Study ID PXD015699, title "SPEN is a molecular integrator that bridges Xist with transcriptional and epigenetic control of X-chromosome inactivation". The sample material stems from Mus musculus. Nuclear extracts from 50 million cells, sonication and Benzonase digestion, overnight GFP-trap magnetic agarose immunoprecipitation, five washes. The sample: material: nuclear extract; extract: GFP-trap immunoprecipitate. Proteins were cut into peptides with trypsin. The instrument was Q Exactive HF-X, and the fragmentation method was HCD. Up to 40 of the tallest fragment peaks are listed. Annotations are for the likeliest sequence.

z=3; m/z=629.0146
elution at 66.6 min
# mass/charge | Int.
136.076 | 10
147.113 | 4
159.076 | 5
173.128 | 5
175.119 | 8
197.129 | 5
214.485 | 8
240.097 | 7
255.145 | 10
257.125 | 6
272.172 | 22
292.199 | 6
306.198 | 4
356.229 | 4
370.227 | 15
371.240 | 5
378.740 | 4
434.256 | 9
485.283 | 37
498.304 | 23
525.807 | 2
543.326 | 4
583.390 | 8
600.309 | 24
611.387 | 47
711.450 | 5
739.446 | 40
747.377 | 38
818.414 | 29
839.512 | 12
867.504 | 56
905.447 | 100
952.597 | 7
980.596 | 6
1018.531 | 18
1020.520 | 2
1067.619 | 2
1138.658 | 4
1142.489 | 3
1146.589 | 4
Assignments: y1 +R 175.119, y2 +P 272.172, y3 +V 371.240, y4 +N 485.283, y5 +D 600.309, y6 +F 747.377, y7 +A 818.414, y8 +S 905.447, y9 +I 1018.531, y10 +Q 1146.589, b4 498.304, b5 +L 611.387, b5++ 306.198, b6 +Q 739.446, b6++ 370.227, b7 +Q 867.504, b7++ 434.256, b8 +I 980.596, b9 +S 1067.619, b10 +A 1138.658, y2-NH3 255.145, a5 583.390, a6 711.450, a7 839.512, a8 952.597, SA internal 159.076, VP internal 197.129, QQ internal 257.125
Interpretation: VRELLQQISAFDNVPR (confidence 99%)
Modifications: none | Molecular formula: C83H137N25O25 | Calculated monoisotopic mass: 1884.0217 Da | Precursor mass error: +0.1 ppm | Matched intensity: 90% | Protein match: Cell growth-regulating nucleolar protein (Lyar, Q08288) | Residues: 94-109 | Protein's organism: Mus musculus